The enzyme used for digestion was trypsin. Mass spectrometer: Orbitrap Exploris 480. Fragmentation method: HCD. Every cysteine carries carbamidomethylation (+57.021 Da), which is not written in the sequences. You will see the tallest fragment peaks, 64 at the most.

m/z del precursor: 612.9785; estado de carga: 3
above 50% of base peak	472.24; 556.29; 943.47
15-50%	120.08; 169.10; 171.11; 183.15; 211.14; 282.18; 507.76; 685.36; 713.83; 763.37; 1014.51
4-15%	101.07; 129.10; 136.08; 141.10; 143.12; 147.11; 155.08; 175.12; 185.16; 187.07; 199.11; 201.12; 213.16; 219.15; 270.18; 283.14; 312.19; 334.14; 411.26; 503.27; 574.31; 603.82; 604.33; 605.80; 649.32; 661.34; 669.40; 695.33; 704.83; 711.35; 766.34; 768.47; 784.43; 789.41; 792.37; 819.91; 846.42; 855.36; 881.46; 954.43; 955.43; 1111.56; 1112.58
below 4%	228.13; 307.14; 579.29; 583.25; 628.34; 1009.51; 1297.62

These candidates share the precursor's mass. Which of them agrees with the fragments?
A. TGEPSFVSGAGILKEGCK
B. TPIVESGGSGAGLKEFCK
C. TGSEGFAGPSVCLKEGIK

The answer is B, TPIVESGGSGAGLKEFCK.

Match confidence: 99%
Identified fragments: 120.08 (immonium F); 129.10 (y1-H2O); 147.11 (y1); 171.11 (a2); 199.11 (b2); 307.14 (y2); 312.19 (b3); 411.26 (b4); 579.29 (y17+++); 583.25 (y4); 605.80 (y12++); 649.32 (y13++); 704.83 (y14-H2O++); 711.35 (y5); 713.83 (y14++); 763.37 (y15++); 819.91 (y16++); 881.46 (y7); 1009.51 (y9); 1297.62 (y13)
Probably co-isolated: IPAPGQSAWAAR (2+, m/z 612.83): 175.12 (y1); 211.14 (b2); 282.18 (b3); 503.27 (y4); 574.31 (y5); 661.34 (y6); 846.42 (y8); 943.47 (y9); 1014.51 (y10); 1111.56 (y11)